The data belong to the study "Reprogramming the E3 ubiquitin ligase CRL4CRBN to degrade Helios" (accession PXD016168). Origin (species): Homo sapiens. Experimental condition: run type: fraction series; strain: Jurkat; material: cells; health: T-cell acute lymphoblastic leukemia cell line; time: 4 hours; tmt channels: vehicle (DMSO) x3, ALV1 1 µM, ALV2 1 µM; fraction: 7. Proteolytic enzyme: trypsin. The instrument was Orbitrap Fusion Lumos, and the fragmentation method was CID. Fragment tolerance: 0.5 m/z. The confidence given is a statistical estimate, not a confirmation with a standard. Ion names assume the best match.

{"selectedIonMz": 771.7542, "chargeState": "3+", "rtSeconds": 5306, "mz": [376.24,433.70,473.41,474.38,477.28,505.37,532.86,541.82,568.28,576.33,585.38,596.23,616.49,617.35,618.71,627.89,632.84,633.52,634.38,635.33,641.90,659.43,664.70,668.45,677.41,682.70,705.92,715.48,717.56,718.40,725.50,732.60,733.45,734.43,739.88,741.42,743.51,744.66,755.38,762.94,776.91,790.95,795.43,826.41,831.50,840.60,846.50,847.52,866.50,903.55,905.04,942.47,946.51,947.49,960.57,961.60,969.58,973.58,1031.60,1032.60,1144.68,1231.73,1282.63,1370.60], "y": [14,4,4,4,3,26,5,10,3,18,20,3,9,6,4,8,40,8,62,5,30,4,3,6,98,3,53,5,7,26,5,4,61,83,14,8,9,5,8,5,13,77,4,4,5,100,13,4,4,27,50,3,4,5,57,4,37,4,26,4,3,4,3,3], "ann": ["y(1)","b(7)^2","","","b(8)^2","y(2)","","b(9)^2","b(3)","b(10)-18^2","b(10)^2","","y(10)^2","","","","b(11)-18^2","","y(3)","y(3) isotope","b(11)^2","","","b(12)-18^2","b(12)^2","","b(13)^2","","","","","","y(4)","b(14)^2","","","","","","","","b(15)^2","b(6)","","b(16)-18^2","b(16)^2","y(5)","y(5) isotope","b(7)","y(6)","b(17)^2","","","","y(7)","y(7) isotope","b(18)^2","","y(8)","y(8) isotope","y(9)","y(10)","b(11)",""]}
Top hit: (+229.16)-SNHGGIASESLAGGLVEEK(+229.16)
Conf.: 0.99
Mods: a TMT 6/10/11-plex tag on the N-terminus and a TMT 6/10/11-plex tag on K19
Calculated mass: 2312.2378 Da
Cleavages seen: 14 of 18
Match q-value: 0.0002
From protein: Nuclear receptor coactivator 6 (NCOA6, Q14686)
Organism: Homo sapiens
Measured neutral mass: 2312.241 Da
Order not fixed by the main ion series: S1-H3, G4-I6